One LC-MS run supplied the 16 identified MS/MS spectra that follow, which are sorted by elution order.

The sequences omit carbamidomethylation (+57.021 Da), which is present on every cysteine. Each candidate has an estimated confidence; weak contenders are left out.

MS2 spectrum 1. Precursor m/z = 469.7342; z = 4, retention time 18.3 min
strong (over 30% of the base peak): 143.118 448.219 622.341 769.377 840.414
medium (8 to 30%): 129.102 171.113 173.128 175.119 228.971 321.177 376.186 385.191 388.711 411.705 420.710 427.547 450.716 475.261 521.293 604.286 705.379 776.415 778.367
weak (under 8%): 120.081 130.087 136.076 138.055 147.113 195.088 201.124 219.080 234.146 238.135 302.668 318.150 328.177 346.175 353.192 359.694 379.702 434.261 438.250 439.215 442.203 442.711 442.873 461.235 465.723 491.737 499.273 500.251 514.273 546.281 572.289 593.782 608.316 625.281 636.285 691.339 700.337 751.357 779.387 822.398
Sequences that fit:
  KVDNHYEVISSEGDRK (0.90)
Monoisotopic mass: 1874.9123 Da
Error: -2.4 ppm
Explained intensity: 9%
Bonds covered: 4 of 15
Order not shown by the fragments: K1-I9, S11-E12, G13-R15
Peak assignments: 129.102 [y1-H2O], 130.087 [y1-NH3], 136.076 [imm(Y)], 147.113 [y1], 238.135 [y4++], 346.175 [y6++], 475.261 [y4], 691.339 [y6], 778.367 [y7]
Likely co-fragmented peptide: VAM(+15.99)TSLSSK (2+), giving 171.113 [b2], 234.146 [y2], 318.150 [b3], 321.177 [y3], 434.261 [y4], 521.293 [y5], 622.341 [y6], 769.377 [y7], 840.414 [y8]

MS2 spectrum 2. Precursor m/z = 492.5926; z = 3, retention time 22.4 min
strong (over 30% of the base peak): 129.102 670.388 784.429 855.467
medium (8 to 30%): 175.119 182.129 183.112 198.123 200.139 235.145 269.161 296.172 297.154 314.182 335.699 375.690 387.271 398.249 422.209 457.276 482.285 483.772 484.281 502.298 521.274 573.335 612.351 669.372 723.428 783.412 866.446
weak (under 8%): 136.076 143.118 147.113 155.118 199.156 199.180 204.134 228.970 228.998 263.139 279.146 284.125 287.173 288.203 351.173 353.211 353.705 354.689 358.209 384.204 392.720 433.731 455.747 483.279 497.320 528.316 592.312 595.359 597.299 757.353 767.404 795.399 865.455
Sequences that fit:
  RIQVDGNTAVAM(+15.99)GK (0.90)
Monoisotopic mass: 1474.7562 Da
Error: -0.2 ppm
Explained intensity: 25%
Bonds covered: 11 of 13
Order not shown by the fragments: R1-Q3
Peak assignments: 129.102 [y1-H2O], 147.113 [y1], 204.134 [y2], 287.173 [y3-CH4SO], 351.173 [y3], 358.209 [y4-CH4SO], 398.249 [b3], 422.209 [y4], 433.731 [b8-H2O++], 457.276 [y5-CH4SO], 497.320 [b4], 521.274 [y5], 528.316 [y6-CH4SO], 592.312 [y6], 612.351 [b5], 669.372 [b6], 783.412 [b7], 866.446 [b8-H2O]

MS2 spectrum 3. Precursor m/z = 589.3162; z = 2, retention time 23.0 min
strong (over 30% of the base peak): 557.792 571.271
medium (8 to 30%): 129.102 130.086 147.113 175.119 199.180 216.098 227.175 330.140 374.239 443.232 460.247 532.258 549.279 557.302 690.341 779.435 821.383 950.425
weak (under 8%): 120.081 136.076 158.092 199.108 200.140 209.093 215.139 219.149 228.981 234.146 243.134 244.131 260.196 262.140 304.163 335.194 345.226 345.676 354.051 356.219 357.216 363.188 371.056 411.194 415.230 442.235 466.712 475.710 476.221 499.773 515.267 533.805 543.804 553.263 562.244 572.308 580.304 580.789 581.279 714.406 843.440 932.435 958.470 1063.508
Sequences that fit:
  M(+15.99)RPLTVETSK (0.90)
Monoisotopic mass: 1176.6173 Da
Error: +0.5 ppm
Explained intensity: 12%
Bonds covered: 4 of 9
Order not shown by the fragments: M1-V6
Peak assignments: 129.102 [y1-H2O], 130.086 [y1-NH3], 147.113 [y1], 234.146 [y2], 335.194 [y3], 714.406 [b6], 843.440 [b7]
Likely co-fragmented peptide: ILEMKEEER (2+), giving 175.119 [y1], 227.175 [b2], 304.163 [y2], 356.219 [b3], 562.244 [y4], 690.341 [y5], 821.383 [y6], 950.425 [y7], 1063.508 [y8]

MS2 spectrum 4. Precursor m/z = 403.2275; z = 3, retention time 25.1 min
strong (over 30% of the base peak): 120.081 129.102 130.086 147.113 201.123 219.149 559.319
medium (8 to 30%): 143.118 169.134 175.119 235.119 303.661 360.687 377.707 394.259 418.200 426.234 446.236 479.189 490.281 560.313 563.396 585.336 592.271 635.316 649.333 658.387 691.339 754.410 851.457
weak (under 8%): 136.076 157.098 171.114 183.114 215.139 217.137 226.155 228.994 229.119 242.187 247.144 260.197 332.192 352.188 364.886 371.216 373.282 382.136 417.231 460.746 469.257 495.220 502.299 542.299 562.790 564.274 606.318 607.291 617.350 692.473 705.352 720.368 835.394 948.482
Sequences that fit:
  DLKPHEDILK (0.99)
Monoisotopic mass: 1206.6608 Da
Error: -0.1 ppm
Explained intensity: 50%
Bonds covered: 9 of 9
Order not shown by the fragments: none
Peak assignments: 129.102 [y1-H2O], 130.086 [y1-NH3], 147.113 [y1], 201.123 [a2], 229.119 [b2], 242.187 [y2-H2O], 260.197 [y2], 360.687 [b6++], 364.886 [y9+++], 373.282 [y3], 377.707 [y6++], 382.136 [internal HED], 417.231 [y7-H2O++], 418.200 [b7++], 426.234 [y7++], 479.189 [internal PHED], 490.281 [y8++], 495.220 [internal HEDI], 592.271 [internal PHEDI], 617.350 [y5], 705.352 [internal PHEDIL], 720.368 [b6], 754.410 [y6], 835.394 [b7], 851.457 [y7], 948.482 [b8]

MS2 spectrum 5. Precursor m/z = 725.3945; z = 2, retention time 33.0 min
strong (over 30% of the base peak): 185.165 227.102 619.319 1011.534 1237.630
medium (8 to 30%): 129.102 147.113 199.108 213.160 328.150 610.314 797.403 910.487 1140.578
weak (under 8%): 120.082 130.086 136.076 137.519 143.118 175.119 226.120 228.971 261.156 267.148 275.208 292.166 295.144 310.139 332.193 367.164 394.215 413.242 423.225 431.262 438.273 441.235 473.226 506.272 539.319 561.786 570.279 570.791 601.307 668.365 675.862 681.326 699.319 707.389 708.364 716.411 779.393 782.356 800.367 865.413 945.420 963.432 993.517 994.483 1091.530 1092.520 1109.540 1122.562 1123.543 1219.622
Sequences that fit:
  VLPETLEETYKK (0.99)
Monoisotopic mass: 1448.7763 Da
Error: -1.3 ppm
Explained intensity: 84%
Bonds covered: 11 of 11
Order not shown by the fragments: none
Peak assignments: 129.102 [y1-H2O], 130.086 [y1-NH3], 136.076 [imm(Y)], 147.113 [y1], 185.165 [a2], 199.108 [internal PE-CO], 213.160 [b2], 227.102 [internal PE], 275.208 [y2], 292.166 [internal YK], 310.139 [internal PET-H2O], 328.150 [internal PET], 438.273 [y3], 441.235 [internal LPET], 473.226 [internal ETLE], 506.272 [y8++], 539.319 [y4], 561.786 [y9-H2O++], 570.279 [internal PETLE], 570.791 [y9++], 610.314 [y10-H2O++], 619.319 [y10++], 668.365 [y5], 675.862 [y11++], 699.319 [internal PETLEE], 779.393 [y6-H2O], 797.403 [y6], 910.487 [y7], 993.517 [y8-H2O], 1011.534 [y8], 1122.562 [y9-H2O], 1123.543 [y9-NH3], 1140.578 [y9], 1219.622 [y10-H2O], 1237.630 [y10]

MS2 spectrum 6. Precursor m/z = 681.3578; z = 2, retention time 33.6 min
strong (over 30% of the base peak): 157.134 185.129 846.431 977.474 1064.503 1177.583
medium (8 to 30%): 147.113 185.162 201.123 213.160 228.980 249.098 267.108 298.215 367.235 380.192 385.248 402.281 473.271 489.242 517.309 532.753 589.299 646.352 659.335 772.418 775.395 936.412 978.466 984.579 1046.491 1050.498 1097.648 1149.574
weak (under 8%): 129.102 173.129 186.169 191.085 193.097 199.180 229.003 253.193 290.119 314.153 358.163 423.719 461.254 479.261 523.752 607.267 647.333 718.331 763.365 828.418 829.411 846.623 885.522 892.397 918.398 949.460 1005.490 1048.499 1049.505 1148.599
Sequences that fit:
  ALLSMAEEDRVK (0.99)
Monoisotopic mass: 1360.7021 Da
Error: -0.7 ppm
Explained intensity: 64%
Bonds covered: 9 of 11
Order not shown by the fragments: A1-L2, R10-V11
Peak assignments: 129.102 [y1-H2O], 147.113 [y1], 157.134 [a2], 173.129 [internal LS-CO], 185.129 [b2], 201.123 [internal LS], 290.119 [internal SMA], 298.215 [b3], 367.235 [b4-H2O], 385.248 [b4], 402.281 [y3], 423.719 [y7++], 489.242 [y8++], 517.309 [y4], 523.752 [y9-H2O++], 532.753 [y9++], 589.299 [y10++], 646.352 [y5], 775.395 [y6], 828.418 [y7-H2O], 829.411 [y7-NH3], 846.431 [y7], 977.474 [y8], 1046.491 [y9-H2O], 1064.503 [y9], 1177.583 [y10]
Likely co-fragmented peptide: IDEIEGVSDTER (2+), giving 358.163 [b3], 607.267 [y5], 892.397 [y8], 1005.490 [y9]

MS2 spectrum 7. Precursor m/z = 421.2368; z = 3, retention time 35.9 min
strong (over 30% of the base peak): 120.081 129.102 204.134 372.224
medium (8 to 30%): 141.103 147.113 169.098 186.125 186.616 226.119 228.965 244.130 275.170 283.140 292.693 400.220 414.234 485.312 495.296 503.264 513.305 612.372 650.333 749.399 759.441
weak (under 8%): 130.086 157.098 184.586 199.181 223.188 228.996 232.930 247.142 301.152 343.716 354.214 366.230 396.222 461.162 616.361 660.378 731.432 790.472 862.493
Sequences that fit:
  VGDKIVFMPAGK (0.99)
Monoisotopic mass: 1260.6900 Da
Error: -1.2 ppm
Explained intensity: 84%
Bonds covered: 9 of 11
Order not shown by the fragments: V1-G2, D3-K4
Peak assignments: 120.081 [imm(F)], 129.102 [a2], 130.086 [y1-NH3], 141.103 [internal PA-CO], 147.113 [y1], 157.098 [b2], 169.098 [internal PA], 186.125 [y2-H2O], 186.616 [y4++], 204.134 [y2], 226.119 [internal PAG], 244.130 [a3], 247.142 [internal VF], 275.170 [y3], 301.152 [internal GDK], 354.214 [y4-H2O], 372.224 [y4], 400.220 [b4], 414.234 [internal GDKI], 485.312 [a5], 495.296 [b5-H2O], 503.264 [y5], 513.305 [b5], 612.372 [b6], 650.333 [y6], 749.399 [y7], 759.441 [b7], 862.493 [y8]

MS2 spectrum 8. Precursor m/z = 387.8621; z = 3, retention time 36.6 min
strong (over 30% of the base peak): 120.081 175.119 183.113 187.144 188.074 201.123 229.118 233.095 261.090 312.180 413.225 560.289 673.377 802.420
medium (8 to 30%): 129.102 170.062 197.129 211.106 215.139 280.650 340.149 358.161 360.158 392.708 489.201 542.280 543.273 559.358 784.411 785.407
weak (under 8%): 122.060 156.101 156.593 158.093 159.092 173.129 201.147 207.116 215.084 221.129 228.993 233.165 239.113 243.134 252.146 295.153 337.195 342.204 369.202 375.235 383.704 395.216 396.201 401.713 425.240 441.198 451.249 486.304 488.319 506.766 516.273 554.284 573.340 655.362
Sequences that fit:
  MEVEIFTHR (0.99)
Monoisotopic mass: 1160.5648 Da
Error: -0.3 ppm
Explained intensity: 76%
Bonds covered: 7 of 8
Order not shown by the fragments: M1-E2
Peak assignments: 120.081 [imm(F)], 156.593 [y2++], 158.093 [y1-NH3], 175.119 [y1], 201.123 [internal EV-CO], 207.116 [y3++], 211.106 [internal EV-H2O], 215.139 [internal EI-CO], 229.118 [internal EV], 233.095 [a2], 239.113 [internal TH], 243.134 [internal EI], 261.090 [b2], 280.650 [y4++], 295.153 [y2-NH3], 312.180 [y2], 337.195 [y5++], 340.149 [internal EVE-H2O], 342.204 [internal VEI], 358.161 [internal EVE], 360.158 [b3], 392.708 [y6-H2O++], 395.216 [y3-H2O], 396.201 [y3-NH3], 401.713 [y6++], 413.225 [y3], 451.249 [y7++], 489.201 [b4], 506.766 [y8-H2O++], 542.280 [y4-H2O], 560.289 [y4], 655.362 [y5-H2O], 673.377 [y5], 784.411 [y6-H2O], 802.420 [y6]

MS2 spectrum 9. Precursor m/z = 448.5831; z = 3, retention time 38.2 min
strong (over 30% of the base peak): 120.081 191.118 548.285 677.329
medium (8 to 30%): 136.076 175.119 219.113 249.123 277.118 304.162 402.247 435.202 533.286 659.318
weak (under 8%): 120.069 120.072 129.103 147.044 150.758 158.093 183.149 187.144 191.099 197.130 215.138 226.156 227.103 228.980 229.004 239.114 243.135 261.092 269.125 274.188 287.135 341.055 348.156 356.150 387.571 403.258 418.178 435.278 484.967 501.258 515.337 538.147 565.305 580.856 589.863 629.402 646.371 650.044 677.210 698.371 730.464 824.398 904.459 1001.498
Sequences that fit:
  TLKPEELMQVR (0.90)
Monoisotopic mass: 1342.7279 Da
Error: -0.3 ppm
Explained intensity: 13%
Bonds covered: 8 of 10
Order not shown by the fragments: T1-L2
Peak assignments: 158.093 [y1-NH3], 175.119 [y1], 187.144 [a2], 197.130 [b2-H2O], 215.138 [b2], 274.188 [y2], 402.247 [y3], 501.258 [y8++], 533.286 [y4], 565.305 [y9++], 646.371 [y5], 698.371 [b6], 904.459 [y7], 1001.498 [y8]

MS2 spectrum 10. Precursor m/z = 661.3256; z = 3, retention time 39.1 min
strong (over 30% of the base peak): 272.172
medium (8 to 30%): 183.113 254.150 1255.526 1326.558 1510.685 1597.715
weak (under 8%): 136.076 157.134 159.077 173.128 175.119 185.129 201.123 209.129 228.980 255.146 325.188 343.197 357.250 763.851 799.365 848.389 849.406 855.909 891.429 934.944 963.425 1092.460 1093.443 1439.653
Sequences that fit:
  ISALAYEDRDQYVADPR (0.90)
Monoisotopic mass: 1980.9541 Da
Error: +0.4 ppm
Explained intensity: 76%
Bonds covered: 6 of 16
Order not shown by the fragments: A3-L4, Y6-D15
Peak assignments: 136.076 [imm(Y)], 157.134 [internal AL-CO], 159.077 [internal SA], 173.128 [a2], 175.119 [y1], 183.113 [b2-H2O], 185.129 [internal AL], 201.123 [b2], 254.150 [b3-H2O], 255.146 [y2-NH3], 272.172 [y2], 343.197 [internal SALA], 763.851 [y12++], 799.365 [y13++], 855.909 [b15++], 891.429 [y15++], 934.944 [y16++], 1597.715 [y13]

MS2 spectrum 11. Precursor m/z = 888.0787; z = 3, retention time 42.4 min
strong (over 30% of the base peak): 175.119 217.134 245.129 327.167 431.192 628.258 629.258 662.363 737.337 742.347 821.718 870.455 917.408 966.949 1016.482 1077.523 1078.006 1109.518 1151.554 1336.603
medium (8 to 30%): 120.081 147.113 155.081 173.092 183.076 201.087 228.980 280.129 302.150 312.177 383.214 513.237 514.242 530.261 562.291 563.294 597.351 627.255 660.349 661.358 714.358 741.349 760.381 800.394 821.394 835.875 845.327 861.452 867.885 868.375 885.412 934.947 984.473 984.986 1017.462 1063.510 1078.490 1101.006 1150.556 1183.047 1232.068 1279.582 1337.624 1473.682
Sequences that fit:
  EAPFGEVVVNM(+15.99)HGESSDTYTLAHR (0.99)
Monoisotopic mass: 2661.2129 Da
Error: +0.5 ppm
Explained intensity: 42%
Bonds covered: 17 of 23
Order not shown by the fragments: E1-A2, G5-E6, N10-M11, S16-D17, T18-Y19, T20-L21
Peak assignments: 120.081 [imm(F)], 173.092 [a2], 175.119 [y1], 183.076 [b2-H2O], 201.087 [b2], 280.129 [b3-H2O], 302.150 [internal PFG], 312.177 [y2], 383.214 [y3], 431.192 [internal PFGE], 530.261 [internal PFGEV], 597.351 [y5], 737.337 [y13++], 835.875 [y15-CH4SO++], 861.452 [y7], 867.885 [y15++], 885.412 [y16-CH4SO++], 917.408 [y16++], 934.947 [y17-CH4SO++], 966.949 [y17++], 1016.482 [y18++], 1063.510 [y9], 1101.006 [y20-NH3++], 1109.518 [y20++], 1150.556 [y10], 1151.554 [y10 M+1], 1183.047 [y21++], 1279.582 [y11], 1336.603 [y12], 1473.682 [y13]

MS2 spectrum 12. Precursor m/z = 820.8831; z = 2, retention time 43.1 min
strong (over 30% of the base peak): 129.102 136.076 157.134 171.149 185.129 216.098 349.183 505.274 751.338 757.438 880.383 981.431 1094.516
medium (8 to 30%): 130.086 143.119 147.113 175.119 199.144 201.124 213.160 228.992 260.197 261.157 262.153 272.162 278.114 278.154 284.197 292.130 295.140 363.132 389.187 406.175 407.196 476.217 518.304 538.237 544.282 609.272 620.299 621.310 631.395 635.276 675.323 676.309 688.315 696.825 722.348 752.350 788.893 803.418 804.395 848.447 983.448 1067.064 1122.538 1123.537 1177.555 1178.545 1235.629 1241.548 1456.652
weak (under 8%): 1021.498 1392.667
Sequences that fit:
  ALSQM(+15.99)LTEMDGVSSR (0.99)
Monoisotopic mass: 1639.7546 Da
Error: -1.8 ppm
Explained intensity: 49%
Bonds covered: 12 of 14
Order not shown by the fragments: A1-L2, G11-V12
Peak assignments: 157.134 [a2], 175.119 [y1], 185.129 [b2], 201.124 [internal LS], 216.098 [internal SQ], 262.153 [y2], 272.162 [b3], 349.183 [y3], 363.132 [internal SQM(+15.99)], 389.187 [internal QM(+15.99)L], 476.217 [internal LSQM(+15.99)], 505.274 [y5], 620.299 [y6], 676.309 [y12-H2O++], 751.338 [y7], 880.383 [y8], 981.431 [y9], 1094.516 [y10], 1177.555 [y11-CH4SO], 1241.548 [y11], 1456.652 [y13]

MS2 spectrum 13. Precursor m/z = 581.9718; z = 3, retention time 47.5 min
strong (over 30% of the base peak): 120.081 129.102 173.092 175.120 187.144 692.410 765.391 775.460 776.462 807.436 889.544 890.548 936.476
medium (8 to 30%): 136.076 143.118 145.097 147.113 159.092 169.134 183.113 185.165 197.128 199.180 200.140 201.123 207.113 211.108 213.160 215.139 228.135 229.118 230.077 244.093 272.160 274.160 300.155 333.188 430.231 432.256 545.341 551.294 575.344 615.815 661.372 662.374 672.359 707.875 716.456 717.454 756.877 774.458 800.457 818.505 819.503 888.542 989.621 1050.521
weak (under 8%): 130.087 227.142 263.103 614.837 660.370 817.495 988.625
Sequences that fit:
  TLDALEIEHDIYRR (0.99)
Monoisotopic mass: 1742.8951 Da
Error: -0.9 ppm
Explained intensity: 27%
Bonds covered: 7 of 13
Order not shown by the fragments: T1-L2, I7-E8, H9-R13
Peak assignments: 136.076 [imm(Y)], 175.120 [y1], 187.144 [a2], 197.128 [b2-H2O], 215.139 [b2], 300.155 [internal LDA], 430.231 [y6++], 551.294 [y8++], 615.815 [y9++], 672.359 [y10++], 707.875 [y11++], 756.877 [y12-NH3++], 765.391 [y12++]
Likely co-fragmented peptide: LNEDFLVTGR (2+), giving 228.135 [b2], 333.188 [y3], 432.256 [y4], 545.341 [y5], 692.410 [y6], 807.436 [y7], 936.476 [y8], 1050.521 [y9]

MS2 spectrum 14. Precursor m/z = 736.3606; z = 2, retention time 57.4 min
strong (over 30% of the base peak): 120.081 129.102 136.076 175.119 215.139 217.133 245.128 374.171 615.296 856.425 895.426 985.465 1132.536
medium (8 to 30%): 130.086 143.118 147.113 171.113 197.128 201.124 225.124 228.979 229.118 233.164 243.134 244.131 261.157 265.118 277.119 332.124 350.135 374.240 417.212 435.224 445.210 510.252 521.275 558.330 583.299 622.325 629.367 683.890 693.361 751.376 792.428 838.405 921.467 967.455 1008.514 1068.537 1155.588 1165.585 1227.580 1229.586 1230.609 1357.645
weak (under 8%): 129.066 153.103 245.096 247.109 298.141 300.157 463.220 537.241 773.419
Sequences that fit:
  ELPFEYATM(+15.99)LNK (0.99)
Monoisotopic mass: 1470.7065 Da
Error: +0.1 ppm
Explained intensity: 54%
Bonds covered: 10 of 11
Order not shown by the fragments: E1-L2
Peak assignments: 120.081 [imm(F)], 129.102 [y1-H2O], 130.086 [y1-NH3], 136.076 [imm(Y)], 147.113 [y1], 215.139 [a2], 225.124 [b2-H2O], 243.134 [b2], 244.131 [y2-NH3], 261.157 [y2], 374.171 [internal PFE], 374.240 [y3], 521.275 [y4], 583.299 [y10-CH4SO++], 615.296 [y10++], 622.325 [y5], 693.361 [y6], 792.428 [y7-CH4SO], 838.405 [y7-H2O], 856.425 [y7], 921.467 [y8-CH4SO], 967.455 [y8-H2O], 985.465 [y8], 1068.537 [y9-CH4SO], 1132.536 [y9], 1165.585 [y10-CH4SO], 1229.586 [y10]

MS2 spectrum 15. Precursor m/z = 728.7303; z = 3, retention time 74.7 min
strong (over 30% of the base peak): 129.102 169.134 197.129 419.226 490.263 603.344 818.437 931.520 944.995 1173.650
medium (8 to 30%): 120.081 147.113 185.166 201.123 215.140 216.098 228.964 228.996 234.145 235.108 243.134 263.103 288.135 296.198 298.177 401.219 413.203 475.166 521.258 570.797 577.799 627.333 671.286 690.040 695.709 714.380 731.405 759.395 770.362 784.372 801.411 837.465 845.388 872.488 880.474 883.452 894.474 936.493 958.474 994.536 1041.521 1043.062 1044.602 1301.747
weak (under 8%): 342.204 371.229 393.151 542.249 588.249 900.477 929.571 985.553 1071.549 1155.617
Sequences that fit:
  VPVTDEELKEILSQIAGQSK (0.99)
Monoisotopic mass: 2183.1685 Da
Error: +0.2 ppm
Explained intensity: 77%
Bonds covered: 16 of 19
Order not shown by the fragments: D5-E7, G17-Q18
Peak assignments: 129.102 [y1-H2O], 147.113 [y1], 169.134 [a2], 197.129 [b2], 201.123 [internal VT], 215.140 [internal EL-CO], 216.098 [internal SQ], 234.145 [y2], 243.134 [internal EL], 296.198 [b3], 298.177 [internal PVT], 371.229 [internal ELK], 401.219 [y4-H2O], 413.203 [internal PVTD], 419.226 [y4], 475.166 [internal TDEE], 490.263 [y5], 542.249 [internal PVTDE], 570.797 [b10++], 603.344 [y6], 627.333 [b11++], 671.286 [internal PVTDEE], 695.709 [y19+++], 714.380 [y7-NH3], 731.405 [y7], 770.362 [b7], 801.411 [y8-NH3], 818.437 [y8], 883.452 [b8], 894.474 [y16++], 931.520 [y9], 936.493 [y17-NH3++], 944.995 [y17++], 994.536 [y18++], 1043.062 [y19++], 1044.602 [y10], 1173.650 [y11], 1301.747 [y12]

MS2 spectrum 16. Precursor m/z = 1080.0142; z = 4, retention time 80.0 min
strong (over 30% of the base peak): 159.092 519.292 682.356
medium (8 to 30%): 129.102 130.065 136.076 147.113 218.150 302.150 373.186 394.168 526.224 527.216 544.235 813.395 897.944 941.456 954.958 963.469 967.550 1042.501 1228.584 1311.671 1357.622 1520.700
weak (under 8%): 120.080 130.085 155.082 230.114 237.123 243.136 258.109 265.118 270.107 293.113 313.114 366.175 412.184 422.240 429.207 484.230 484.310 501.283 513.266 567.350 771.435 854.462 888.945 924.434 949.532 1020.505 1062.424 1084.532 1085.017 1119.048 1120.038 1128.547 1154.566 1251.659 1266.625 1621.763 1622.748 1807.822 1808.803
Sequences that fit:
  QGGSVDPATDKPIGTIEQMLESAIAGETYEWTQMYPGFAK (0.90)
Monoisotopic mass: 4316.0293 Da
Error: -0.4 ppm
Explained intensity: 80%
Bonds covered: 19 of 39
Order not shown by the fragments: Q1-V5, P7-I13, G14-Q18, L20-E21, S22-A25, G26-E27, G37-F38
Peak assignments: 120.080 [imm(F)], 129.102 [y1-H2O], 130.085 [y1-NH3], 136.076 [imm(Y)], 147.113 [y1], 155.082 [internal PG], 159.092 [imm(W)], 218.150 [y2], 230.114 [internal TQ], 237.123 [internal TY-CO], 243.136 [internal IE], 258.109 [internal EQ], 265.118 [internal TY], 293.113 [internal YE], 302.150 [internal PGF], 313.114 [b4-NH3], 373.186 [internal PGFA], 412.184 [b5-NH3], 422.240 [y4], 429.207 [b5], 513.266 [internal PATDK], 519.292 [y5], 526.224 [b6-H2O], 527.216 [b6-NH3], 544.235 [b6], 682.356 [y6], 813.395 [y7], 888.945 [b18-H2O++], 897.944 [b18++], 924.434 [y8-NH3], 941.456 [y8], 954.958 [b19-NH3++], 963.469 [b19++], 1042.501 [y9], 1084.532 [b21++], 1119.048 [b22-H2O++], 1154.566 [b23-H2O++], 1228.584 [y10], 1266.625 [b13], 1357.622 [y11], 1520.700 [y12], 1621.763 [y13], 1622.748 [y29-NH3++], 1807.822 [y15]

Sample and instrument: Sample conditions: organism: Metallosphaera javensis; material: whole cells; treatment: none (host monoculture). Proteins were cut into peptides with trypsin. The measurements used Orbitrap Exploris 480 as the mass spectrometer and HCD for fragmentation.